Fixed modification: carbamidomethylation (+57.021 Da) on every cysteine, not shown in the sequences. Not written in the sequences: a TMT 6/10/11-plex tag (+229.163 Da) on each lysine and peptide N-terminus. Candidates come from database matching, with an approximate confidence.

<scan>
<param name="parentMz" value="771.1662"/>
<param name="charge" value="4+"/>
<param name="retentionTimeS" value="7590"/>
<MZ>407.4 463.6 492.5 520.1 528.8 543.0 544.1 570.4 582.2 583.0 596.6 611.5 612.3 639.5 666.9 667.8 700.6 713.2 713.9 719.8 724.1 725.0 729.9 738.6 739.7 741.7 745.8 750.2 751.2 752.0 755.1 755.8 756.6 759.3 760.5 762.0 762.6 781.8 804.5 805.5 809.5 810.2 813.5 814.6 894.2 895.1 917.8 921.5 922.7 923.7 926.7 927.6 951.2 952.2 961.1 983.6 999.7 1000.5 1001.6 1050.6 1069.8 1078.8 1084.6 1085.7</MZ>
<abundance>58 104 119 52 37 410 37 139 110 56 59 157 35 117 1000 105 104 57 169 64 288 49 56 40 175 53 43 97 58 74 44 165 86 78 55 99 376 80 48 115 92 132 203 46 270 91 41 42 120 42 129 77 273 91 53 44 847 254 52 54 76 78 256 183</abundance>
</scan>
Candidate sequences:
* AVAVWGIGTPGGPQDPQPGLTAHVVSAGGR | good, 90%
Modified residues: only the fixed ones; Chemical formula: C134[13C]4H218N39[15N]O40; Monoisotopic mass: 3080.6359 Da; Explained intensity: 56%; Bonds covered: 11 of 29; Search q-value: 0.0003; Source protein: tRNA (34-2'-O)-methyltransferase regulator WDR6 (WDR6, Q9NNW5); Residues: 779-808; Taxon: Homo sapiens; Measured neutral mass: 3080.636 Da
Marked peaks:
b9^2+: 543.0
b4: 570.4
y13^2+: 611.5
y21^3+: 666.9
y22^3+: 700.6
y15^2+: 724.1
b5-H2O: 738.6
y16^2+: 781.8
b15-H2O^2+: 809.5
b6: 813.5
b6 isotope: 814.6
y18^2+: 894.2
y19^2+: 922.7
b7: 926.7
b7 isotope: 927.6
y20^2+: 951.2
b8: 983.6
y21^2+: 999.7
y23^2+: 1078.8
b9: 1084.6
b9 isotope: 1085.7

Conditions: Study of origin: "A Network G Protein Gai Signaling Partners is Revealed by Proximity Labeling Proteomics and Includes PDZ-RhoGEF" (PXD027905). Source organism: Homo sapiens. Protein cleavage by trypsin. The mass spectrometer used was Orbitrap Fusion, with CID as the fragmentation method. Fragment m/z values are accurate only to about 0.5.